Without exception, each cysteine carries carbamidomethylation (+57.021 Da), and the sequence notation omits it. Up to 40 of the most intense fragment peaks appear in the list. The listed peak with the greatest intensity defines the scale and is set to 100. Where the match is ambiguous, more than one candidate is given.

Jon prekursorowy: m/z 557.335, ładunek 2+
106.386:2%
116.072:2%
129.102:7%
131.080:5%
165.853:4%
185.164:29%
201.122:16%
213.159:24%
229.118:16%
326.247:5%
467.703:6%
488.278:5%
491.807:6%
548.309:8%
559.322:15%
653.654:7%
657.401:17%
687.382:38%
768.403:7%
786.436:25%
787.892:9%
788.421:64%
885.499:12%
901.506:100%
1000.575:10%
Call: IVLTQAELAR (secure)
Modifications: none | Theoretical neutral mass: 1112.6554 Da | Bonds covered: 6 of 9 | Taxon: Drosophila melanogaster | Neutral mass: 1112.655 Da
Ion assignments:
488.278 y4
559.322 y5
687.382 y6
788.421 y7
901.506 y8
1000.575 y9
213.159 b2
326.247 b3
185.164 a2

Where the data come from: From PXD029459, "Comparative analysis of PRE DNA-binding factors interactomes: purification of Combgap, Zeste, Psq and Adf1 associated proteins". The sample under study is from Drosophila melanogaster. Sample conditions: strain: S2 cells; material: nuclear extract; extract: immunoprecipitation eluate. For digestion, trypsin was used. Data were collected on Orbitrap Fusion Lumos.